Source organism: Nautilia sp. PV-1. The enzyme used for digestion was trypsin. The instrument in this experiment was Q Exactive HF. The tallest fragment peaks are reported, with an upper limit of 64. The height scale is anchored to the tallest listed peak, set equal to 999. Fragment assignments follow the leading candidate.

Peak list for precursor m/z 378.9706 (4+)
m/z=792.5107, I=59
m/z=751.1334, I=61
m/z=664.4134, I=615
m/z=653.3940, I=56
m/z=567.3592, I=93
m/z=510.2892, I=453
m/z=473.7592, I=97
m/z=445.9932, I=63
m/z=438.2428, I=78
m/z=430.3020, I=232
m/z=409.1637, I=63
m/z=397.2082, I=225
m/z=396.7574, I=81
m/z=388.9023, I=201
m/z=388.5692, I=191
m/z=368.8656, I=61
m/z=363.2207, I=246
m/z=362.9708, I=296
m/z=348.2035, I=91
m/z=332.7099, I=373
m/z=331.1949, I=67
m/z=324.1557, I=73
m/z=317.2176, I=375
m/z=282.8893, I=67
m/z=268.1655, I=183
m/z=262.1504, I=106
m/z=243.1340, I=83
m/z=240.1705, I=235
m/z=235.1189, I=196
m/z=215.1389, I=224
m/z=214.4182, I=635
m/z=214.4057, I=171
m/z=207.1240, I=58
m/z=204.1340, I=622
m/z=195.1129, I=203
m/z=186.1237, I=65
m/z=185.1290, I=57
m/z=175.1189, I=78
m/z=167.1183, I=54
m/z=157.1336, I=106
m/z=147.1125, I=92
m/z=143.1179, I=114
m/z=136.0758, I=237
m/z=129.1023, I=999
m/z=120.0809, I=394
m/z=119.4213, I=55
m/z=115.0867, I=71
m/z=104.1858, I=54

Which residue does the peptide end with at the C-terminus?
K, lysine.

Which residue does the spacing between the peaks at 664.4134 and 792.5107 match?
They sit 128.0973 apart, and that matches lysine (K) (residue mass 128.0950).

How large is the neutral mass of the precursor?
1511.853 Da, the result of (m/z minus 1.00728) times 4.

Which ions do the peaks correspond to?
120.0809 is F immonium; 129.1023 is y1-H2O; 147.1125 is y1; 186.1237 is y2-H2O; 204.1340 is y2; 268.1655 is b3-CH4SO; 317.2176 is y3; 332.7099 is y6++; 348.2035 is PHL internal; 362.9708 is prec-CH4SO++++; 363.2207 is prec-CH4SO++++ isotope; 396.7574 is y7++; 397.2082 is b4-CH4SO; 430.3020 is y4; 473.7592 is b8++; 510.2892 is b5-CH4SO; 567.3592 is y5; 664.4134 is y6; 792.5107 is y7

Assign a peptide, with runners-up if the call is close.
M(ox)ALELFKPHLIGK
P(correct): 99%
Could also be: none

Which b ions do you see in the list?
b8.

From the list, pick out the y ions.
y1, y2, y3, y4, y5, y6 and y7.